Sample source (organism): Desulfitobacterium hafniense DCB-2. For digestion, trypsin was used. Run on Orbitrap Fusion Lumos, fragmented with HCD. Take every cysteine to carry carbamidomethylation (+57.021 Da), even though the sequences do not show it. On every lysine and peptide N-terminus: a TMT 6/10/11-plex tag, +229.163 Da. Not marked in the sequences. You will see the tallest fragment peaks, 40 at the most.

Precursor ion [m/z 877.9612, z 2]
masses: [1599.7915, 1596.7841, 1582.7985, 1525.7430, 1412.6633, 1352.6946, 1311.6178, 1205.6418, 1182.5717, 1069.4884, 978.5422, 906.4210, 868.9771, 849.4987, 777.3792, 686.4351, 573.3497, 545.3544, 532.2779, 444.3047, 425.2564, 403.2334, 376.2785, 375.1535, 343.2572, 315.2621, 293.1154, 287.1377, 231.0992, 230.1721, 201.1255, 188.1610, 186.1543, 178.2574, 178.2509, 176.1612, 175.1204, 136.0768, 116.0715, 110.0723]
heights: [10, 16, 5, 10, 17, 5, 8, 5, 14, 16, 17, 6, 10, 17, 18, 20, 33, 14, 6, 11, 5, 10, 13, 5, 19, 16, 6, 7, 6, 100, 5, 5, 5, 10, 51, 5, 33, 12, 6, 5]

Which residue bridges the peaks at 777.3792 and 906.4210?
The spacing comes out at 129.0418. That corresponds to glutamate (E), residue mass 129.0426.

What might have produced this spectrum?
#1 ITEIYEGTSEVQ[+0.9840]R (0.99)

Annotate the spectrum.
imm Y: 136.0768
y1: 175.1204
cleaved tag: 230.1721
int. TE: 231.0992
y2-NH3: 287.1377
int. YE: 293.1154
a1: 315.2621
b1: 343.2572
int. EGTS: 375.1535
y3: 403.2334
b2: 444.3047
y4: 532.2779
a3: 545.3544
b3: 573.3497
b4: 686.4351
y7: 777.3792
b5: 849.4987
y8: 906.4210
b6: 978.5422
y9: 1069.4884
y10: 1182.5717
b9-H2O: 1205.6418
y11: 1311.6178
b10: 1352.6946
y12: 1412.6633

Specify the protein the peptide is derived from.
Acyl-CoA dehydrogenase domain protein (Dhaf_2863, B8FXG7), residues 358 to 370.

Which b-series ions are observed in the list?
b1, b2, b3, b4, b5, b6 and b10.

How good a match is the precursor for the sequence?
Compared with the calculated m/z (877.9541), the error amounts to +8.1 ppm.

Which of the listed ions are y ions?
y1, y3, y4, y7, y8, y9, y10, y11 and y12.